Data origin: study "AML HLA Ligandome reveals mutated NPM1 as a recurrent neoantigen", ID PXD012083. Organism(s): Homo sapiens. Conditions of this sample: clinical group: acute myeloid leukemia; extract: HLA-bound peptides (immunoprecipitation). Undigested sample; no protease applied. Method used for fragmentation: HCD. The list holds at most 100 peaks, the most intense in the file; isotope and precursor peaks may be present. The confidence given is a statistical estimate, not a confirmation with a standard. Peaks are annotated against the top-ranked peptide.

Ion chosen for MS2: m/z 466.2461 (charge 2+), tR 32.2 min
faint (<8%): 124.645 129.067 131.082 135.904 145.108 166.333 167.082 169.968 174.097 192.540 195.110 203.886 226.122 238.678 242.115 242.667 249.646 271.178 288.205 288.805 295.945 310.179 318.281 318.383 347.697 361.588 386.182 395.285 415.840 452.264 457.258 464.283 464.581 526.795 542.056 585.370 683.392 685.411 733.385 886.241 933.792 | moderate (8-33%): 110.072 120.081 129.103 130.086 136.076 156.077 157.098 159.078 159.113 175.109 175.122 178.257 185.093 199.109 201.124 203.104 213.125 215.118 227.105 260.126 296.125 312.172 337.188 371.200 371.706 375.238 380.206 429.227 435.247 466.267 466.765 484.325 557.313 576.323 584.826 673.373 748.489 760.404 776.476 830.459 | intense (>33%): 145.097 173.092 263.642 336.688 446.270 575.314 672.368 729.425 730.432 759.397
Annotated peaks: y(1) 175.122; y(2) 288.205; y(3) 375.238; y(4) 446.270; y(5) 575.314; y(6) 672.368; y(6)++ 336.688; y(7) 759.397; y(7)++ 380.206; b(2) 173.092; b(3) 260.126; y(2)-NH3 271.178; y(5)-H2O 557.313; y(7)-H2O++ 371.200; b(3)-H2O 242.115; a(2) 145.097; int(AS-CO) 131.082; int(SP-CO) 157.098; int(AS) 159.078; int(SP-H2O) 167.082; int(SP) 185.093; int(PE-CO) 199.109; int(SL) 201.124; int(PE) 227.105; b(2) 13C 174.097; y(6)++ 13C 337.188; y(5) 13C 576.323; y(6) 13C 673.373; y(7) 13C 760.404
Possible peptides:
1. TASPEASLR, 99%
Mods: none
Chemical formula: C38H66N12O15
Error: +0.6 ppm
Bond coverage: 7 of 8
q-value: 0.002
Species: Homo sapiens